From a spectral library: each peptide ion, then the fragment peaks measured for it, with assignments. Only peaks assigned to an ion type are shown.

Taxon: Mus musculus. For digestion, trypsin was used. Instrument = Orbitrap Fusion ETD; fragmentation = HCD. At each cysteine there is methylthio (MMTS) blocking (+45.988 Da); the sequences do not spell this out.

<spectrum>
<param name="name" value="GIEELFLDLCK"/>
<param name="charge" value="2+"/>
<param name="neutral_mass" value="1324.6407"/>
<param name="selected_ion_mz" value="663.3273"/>
<Mz>1155.538 1026.518 897.462 784.376 637.307 524.222 409.191 376.187 296.111 171.113 147.112 143.117 130.086 129.102 120.080</Mz>
<abundance>223 378 353 556 283 364 243 251 289 337 466 1000 212 872 953</abundance>
<annotation>"y9" "y8" "y7" "y6" "y5" "y4" "y3" "int(FLD)" "y2" "b2" "y1" "a2" "y1-17" "y1-18" "imm(F)"</annotation>
</spectrum>
Est. probability: 99%

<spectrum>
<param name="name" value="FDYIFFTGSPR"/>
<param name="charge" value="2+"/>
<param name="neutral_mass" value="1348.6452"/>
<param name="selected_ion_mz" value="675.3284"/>
<Mz>1202.589 1087.558 924.493 907.474 811.411 686.319 664.342 647.315 539.250 517.273 511.255 426.167 416.227 398.172 392.180 359.202 295.143 279.097 277.154 272.172 267.151 263.102 261.158 255.145 251.102 249.159 249.124 235.108 233.165 221.128 175.119 136.075 120.080</Mz>
<abundance>68 136 242 15 1000 19 388 26 20 209 24 230 101 21 20 21 26 17 36 36 27 232 29 84 14 109 21 61 42 19 36 465 193</abundance>
<annotation>"y10" "y9" "y8" "y8-17" "y7" "b5" "y6" "y6-17" "b4" "y5" "a4" "b3" "y4" "a3" "int(DYI)" "y3" "int(FF)" "int(DY)" "int(YI)" "y2" "int(FF-28)" "b2" "int(IF)" "y2-17" "int(DY-28)" "int(YI-28)" "int(FT)" "a2" "int(IF-28)" "int(FT-28)" "y1" "imm(Y)" "imm(F)"</annotation>
</spectrum>
Est. probability: 99%

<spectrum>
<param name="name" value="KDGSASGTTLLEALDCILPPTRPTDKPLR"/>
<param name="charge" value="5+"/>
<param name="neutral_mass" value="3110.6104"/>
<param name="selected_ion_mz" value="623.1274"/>
<Mz>1231.629 1032.539 1031.537 976.525 941.000 918.456 900.440 884.469 826.957 826.476 805.374 787.367 752.456 695.913 686.311 639.371 630.861 607.313 590.845 513.351 426.583 378.115 314.173 265.030 243.133 229.118 227.175 215.138 201.122 199.180 197.128 185.128 175.118 157.133</Mz>
<abundance>47 73 66 67 64 263 49 295 189 98 196 218 126 330 59 1000 154 142 207 463 89 137 67 64 132 75 56 102 60 60 61 70 158 65</abundance>
<annotation>"b13" "y18-17(2+)" "b11" "y17(2+)" "y16(2+)" "b10" "b10-18" "y15(2+)" "y14(2+)" "y7" "b9" "b9-18" "y13(2+)" "y12(2+)" "b8-18" "y11(2+)" "y11-17(2+)" "b13-18(2+)" "y10(2+)" "y4" "y11(3+)" "int(LDC)" "int(LEA)" "int(DC)" "int(LE)" "int(LD)" "int(LL)" "int(TL)" "int(LD-28)" "int(LL-28)" "int(TL-18)" "int(AL)" "y1" "int(AL-28)"</annotation>
</spectrum>
Est. probability: 98%

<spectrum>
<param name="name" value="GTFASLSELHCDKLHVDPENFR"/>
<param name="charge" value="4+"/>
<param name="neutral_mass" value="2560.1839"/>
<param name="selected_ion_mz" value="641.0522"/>
<Mz>1254.663 1126.564 1093.014 1013.483 992.957 949.431 884.918 876.422 828.376 801.713 777.354 759.846 752.691 729.012 700.001 662.324 645.298 627.831 590.281 552.921 552.587 530.186 507.243 436.230 330.165 306.145 288.133 251.149 219.112 217.081 201.122 191.117 175.118 173.128 159.076 131.081 120.080</Mz>
<abundance>26 52 27 123 134 24 73 179 181 36 213 93 142 160 60 1000 33 28 34 46 38 23 84 48 24 61 169 38 63 32 51 100 36 102 84 91 564</abundance>
<annotation>"y10" "y9" "y18(2+)" "y8" "y16(2+)" "y15(2+)" "y14(2+)" "y7" "y13(2+)" "y20(3+)" "y6" "y12(2+)" "y19(3+)" "y18(3+)" "y17(3+)" "y5" "y5-17" "y10(2+)" "y14(3+)" "y13(3+) M+1" "y13(3+)" "int(HCDK)" "y8(2+)" "y3" "int(LSE)" "b3" "b3-18" "int(LH)" "int(FA)" "int(SE)" "int(SL)" "int(FA-28)" "y1" "int(SL-28)" "b2" "a2" "imm(F)"</annotation>
</spectrum>
Est. probability: 99%